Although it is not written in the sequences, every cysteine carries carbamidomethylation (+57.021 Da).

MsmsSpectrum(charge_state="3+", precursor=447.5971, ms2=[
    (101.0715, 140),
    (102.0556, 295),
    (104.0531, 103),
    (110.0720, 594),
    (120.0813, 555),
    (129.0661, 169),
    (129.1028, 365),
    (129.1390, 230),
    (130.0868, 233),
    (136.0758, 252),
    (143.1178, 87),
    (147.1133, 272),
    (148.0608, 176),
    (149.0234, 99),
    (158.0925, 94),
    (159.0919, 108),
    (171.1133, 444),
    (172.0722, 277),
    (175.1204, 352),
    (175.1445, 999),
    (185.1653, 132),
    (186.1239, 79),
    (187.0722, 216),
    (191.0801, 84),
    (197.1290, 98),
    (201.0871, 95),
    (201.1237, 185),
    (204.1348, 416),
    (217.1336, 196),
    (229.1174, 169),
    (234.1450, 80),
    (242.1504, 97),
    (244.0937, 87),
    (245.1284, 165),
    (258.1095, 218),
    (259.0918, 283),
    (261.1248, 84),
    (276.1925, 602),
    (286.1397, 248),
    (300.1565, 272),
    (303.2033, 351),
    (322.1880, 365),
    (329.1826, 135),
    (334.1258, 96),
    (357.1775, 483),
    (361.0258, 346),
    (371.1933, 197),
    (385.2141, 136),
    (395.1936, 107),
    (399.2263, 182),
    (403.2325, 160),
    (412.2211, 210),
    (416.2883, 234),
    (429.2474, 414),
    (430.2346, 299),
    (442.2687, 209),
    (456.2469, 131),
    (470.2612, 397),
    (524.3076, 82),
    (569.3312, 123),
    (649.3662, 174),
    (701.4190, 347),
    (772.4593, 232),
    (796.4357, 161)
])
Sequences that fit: {"IGAEVVAGDILVGK": 0.99}
Error: -1.2 ppm | Share of listed intensity explained: 39% | Backbone bonds with an ion: 10 of 13 | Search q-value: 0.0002 | Source protein: DNA-directed RNA polymerase subunit beta (rpoB, A0ABY3Z409) | Residues: 778-791 | Precursor neutral mass: 1339.769 Da | Residues whose order the peaks leave open: I1-G2, G8-I10
Marked peaks: y(1) (147.1133), y(2) (204.1348), y(3) (303.2033), y(4) (416.2883), y(7) (701.4190), y(8) (772.4593), b(2) (171.1133), b(3) (242.1504), b(4) (371.1933), b(5) (470.2612), b(6) (569.3312), y(1)-H2O (129.1028), y(1)-NH3 (130.0868), y(2)-H2O (186.1239), a(2) (143.1178), a(5) (442.2687), AGD internal (244.0937), GAE internal (258.1095), GDI internal (286.1397), AEV internal (300.1565), GAEV internal (357.1775), AEVV internal (399.2263), imm. E (102.0556)

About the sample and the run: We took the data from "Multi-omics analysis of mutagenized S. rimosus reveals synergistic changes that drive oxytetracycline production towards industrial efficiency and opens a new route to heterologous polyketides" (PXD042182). The biological material was derived from Streptomyces rimosus subsp. rimosus. Recorded for this sample: material: cells. Protease for the digest: trypsin. What were the spectra measured on? Q Exactive HF. Peaks come from MaxQuant's processed lists, in which most multiply charged fragments are given as 1+.